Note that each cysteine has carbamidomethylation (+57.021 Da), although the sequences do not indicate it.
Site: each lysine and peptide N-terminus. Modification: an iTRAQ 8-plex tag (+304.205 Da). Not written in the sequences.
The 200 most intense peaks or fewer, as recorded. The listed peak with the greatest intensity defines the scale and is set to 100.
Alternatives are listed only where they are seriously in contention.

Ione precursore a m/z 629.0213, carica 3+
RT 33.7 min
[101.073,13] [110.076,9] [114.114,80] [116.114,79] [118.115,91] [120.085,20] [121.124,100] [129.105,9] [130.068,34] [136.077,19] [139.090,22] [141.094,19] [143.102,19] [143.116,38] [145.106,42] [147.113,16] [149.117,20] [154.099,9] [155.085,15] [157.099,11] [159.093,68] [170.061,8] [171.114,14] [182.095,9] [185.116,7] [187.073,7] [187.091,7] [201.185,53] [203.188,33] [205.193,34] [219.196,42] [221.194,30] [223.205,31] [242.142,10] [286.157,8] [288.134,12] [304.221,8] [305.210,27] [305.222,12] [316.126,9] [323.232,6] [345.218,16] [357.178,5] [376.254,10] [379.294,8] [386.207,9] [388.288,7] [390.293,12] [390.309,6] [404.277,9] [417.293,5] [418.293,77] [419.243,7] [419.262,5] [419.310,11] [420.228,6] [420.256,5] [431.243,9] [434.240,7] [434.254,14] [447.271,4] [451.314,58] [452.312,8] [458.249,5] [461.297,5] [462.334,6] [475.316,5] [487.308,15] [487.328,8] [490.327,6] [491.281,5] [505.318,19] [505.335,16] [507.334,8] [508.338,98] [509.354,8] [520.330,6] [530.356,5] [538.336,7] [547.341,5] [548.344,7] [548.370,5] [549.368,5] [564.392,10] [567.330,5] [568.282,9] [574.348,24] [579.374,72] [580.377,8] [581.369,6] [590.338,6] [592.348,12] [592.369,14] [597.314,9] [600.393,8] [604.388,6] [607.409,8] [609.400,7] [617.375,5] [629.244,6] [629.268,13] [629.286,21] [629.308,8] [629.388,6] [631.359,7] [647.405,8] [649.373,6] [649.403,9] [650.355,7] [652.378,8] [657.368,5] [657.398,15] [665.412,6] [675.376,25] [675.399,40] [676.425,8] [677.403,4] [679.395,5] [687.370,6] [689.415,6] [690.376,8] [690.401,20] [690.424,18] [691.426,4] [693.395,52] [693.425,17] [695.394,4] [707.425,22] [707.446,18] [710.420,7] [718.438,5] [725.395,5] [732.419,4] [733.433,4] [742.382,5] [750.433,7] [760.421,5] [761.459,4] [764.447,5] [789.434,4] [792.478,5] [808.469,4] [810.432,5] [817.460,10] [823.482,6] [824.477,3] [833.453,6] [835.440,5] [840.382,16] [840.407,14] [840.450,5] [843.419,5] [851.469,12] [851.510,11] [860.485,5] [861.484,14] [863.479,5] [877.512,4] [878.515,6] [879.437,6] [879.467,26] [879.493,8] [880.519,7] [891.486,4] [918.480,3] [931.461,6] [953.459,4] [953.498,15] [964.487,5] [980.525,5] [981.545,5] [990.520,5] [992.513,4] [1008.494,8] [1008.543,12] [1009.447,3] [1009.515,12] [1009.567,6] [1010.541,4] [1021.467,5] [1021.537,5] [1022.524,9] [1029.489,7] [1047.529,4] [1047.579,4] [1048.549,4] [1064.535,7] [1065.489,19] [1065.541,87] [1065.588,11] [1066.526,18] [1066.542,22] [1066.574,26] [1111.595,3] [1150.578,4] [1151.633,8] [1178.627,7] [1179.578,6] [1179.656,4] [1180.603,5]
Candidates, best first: {"LSSTWEGIQAGK": "near certain, 99%"}
Theoretical neutral mass: 1884.0566 Da
Precursor error: -7.7 ppm
Bonds covered: 11 of 11
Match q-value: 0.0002
Protein's organism: Felis catus
Neutral mass: 1884.042 Da
Fragment annotation: reporter 114.11; reporter 116.11; reporter 118.12; imm(W) 159.09; intact tag 305.21; a1+ 390.29; b1+ 418.29; y1+ 451.31; b2-H2O+ 487.33; y2-H2O+ 490.33; b2+ 505.34; y2+ 508.34; b3-H2O+ 574.35; y3+ 579.37; y3+ isotope 580.38; b3+ 592.37; a4+ 665.41; b4-H2O+ 675.40; y4-NH3+ 690.40; b4+ 693.40; y4+ 707.43; y11-H2O++ 725.40; b5-H2O+ 861.48; b5+ 879.49; a6+ 980.53; b6-H2O+ 990.52; b6+ 1008.54; b7-H2O+ 1047.53; b7+ 1065.54; b7+ isotope 1066.54; b8+ 1178.63

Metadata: The sample is from Felis catus. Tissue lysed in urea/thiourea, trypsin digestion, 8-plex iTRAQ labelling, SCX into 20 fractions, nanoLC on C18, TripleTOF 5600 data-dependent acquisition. Experimental condition: time: 7 days post-infection. Peptides were generated by digestion with trypsin. The instrument used was TripleTOF 5600.